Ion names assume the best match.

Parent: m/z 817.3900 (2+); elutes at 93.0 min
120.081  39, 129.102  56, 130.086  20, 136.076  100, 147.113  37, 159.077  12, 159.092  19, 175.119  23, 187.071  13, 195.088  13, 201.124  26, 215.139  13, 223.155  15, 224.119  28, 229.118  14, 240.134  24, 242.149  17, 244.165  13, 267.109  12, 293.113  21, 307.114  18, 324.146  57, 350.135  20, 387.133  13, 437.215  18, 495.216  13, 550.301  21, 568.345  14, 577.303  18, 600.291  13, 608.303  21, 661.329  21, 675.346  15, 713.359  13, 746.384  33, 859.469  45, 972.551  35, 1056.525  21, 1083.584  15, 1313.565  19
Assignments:
y1: 147.11
y9: 1056.53
b2: 187.07
b3: 350.14
y1-H2O: 129.10
y1-NH3: 130.09
a2: 159.08
imm. F: 120.08
imm. Y: 136.08
Possible peptides:
* DAYEVGEDGKLYFK	fairly confident
PTMs: none
Theoretical neutral mass: 1632.7672 Da
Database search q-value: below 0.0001
Protein: Major egg antigen (A0A5K4F2D7)
Position in protein: 134-147
Organism: Schistosoma mansoni
Stretches of unproven order: D1-A2, E4-V5, G6-F13

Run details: The sample derives from Schistosoma mansoni. Recorded for this sample: material: male head; time: adult, 45 days after mouse infection; sex: male. The sample was digested using trypsin.